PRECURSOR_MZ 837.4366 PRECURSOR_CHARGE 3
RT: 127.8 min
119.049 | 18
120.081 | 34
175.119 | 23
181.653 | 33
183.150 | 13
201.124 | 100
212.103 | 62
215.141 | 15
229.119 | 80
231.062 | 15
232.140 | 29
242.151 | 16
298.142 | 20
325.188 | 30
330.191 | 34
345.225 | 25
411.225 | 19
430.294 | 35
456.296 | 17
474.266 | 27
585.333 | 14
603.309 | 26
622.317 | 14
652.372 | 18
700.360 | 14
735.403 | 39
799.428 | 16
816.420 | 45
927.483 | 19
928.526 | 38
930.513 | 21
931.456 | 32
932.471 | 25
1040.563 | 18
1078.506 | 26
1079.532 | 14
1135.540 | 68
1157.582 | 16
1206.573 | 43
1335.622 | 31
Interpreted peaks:
Imm-F: 120.081
y1: 175.119
a2: 201.124
internal PN: 212.103
b2: 229.119
y2: 232.140
internal PAE: 298.142
internal PNI: 325.188
y3: 345.225
internal IPAE: 411.225
y4: 474.266
y5: 603.309
internal PNIPAE: 622.317
b6: 652.372
y7: 816.420
y8: 931.456
b9-NH3: 932.471
y9: 1078.506
y10: 1135.540
y11: 1206.573
y12: 1335.622
Candidate: DLVPNIPAELLEAGFDNVEEIGR (very likely, 90%)
Precursor error: +7.1 ppm; Explained intensity: 66%; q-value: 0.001; Protein: Serine/threonine-protein kinase PknK (pknK, P9WI65); Order not fixed by the main ion series: D1-L2, V3-I6, P7-L11, N17-V18

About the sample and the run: The sample is from Mycobacterium tuberculosis H37Rv. Protein cleavage by trypsin. Instrument for these spectra: Orbitrap Eclipse.